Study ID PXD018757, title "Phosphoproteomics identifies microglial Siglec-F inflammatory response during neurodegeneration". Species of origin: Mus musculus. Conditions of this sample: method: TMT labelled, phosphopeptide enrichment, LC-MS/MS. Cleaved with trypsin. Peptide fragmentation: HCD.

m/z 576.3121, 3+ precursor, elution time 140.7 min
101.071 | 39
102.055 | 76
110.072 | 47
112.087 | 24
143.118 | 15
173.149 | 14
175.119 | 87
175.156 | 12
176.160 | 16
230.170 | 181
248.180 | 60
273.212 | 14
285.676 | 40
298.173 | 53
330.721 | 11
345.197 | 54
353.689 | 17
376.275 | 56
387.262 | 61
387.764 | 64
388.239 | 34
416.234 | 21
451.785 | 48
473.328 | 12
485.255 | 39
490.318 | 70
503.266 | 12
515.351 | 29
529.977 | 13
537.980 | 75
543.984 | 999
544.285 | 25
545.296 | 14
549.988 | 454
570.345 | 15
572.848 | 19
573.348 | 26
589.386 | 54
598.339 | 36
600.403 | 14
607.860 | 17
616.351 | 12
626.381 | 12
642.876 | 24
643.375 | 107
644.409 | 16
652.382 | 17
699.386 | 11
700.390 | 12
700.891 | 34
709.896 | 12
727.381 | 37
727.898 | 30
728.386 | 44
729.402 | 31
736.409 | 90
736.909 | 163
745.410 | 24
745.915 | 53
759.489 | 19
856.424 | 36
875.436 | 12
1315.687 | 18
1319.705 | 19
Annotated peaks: y1+ +R (175.119); y3++ +QK[TMT6plex] (330.721); y4++ +L (387.262); y5++ +E (451.785); y7++ +LE (572.848); b1+ +[TMT6plex]-D (345.197); b2+ +A (416.234); y2-NH3+ (515.351); y9-H3PO4++ (642.876); b3-H3PO4+ (485.255); b4-H3PO4+ (598.339); b5-H3PO4+ (727.381); b6-H3PO4+ (856.424); a2+ (388.239); immonium Q (101.071); immonium E (102.055); immonium R-NH3 (112.087); tag ion (230.170); y7++ M+1 (573.348)
Peptide: [TMT6plex]-DAS[Phospho]LEELQK[TMT6plex]R [0.90]
Mods: a TMT 6/10/11-plex tag on the N-terminus, phosphorylation on S3 and a TMT 6/10/11-plex tag on K9; Formula: C65[13C]8H126N17[15N]2O26P; Error: +4.4 ppm; Explained intensity: 23%; Measured neutral mass: 1725.914 Da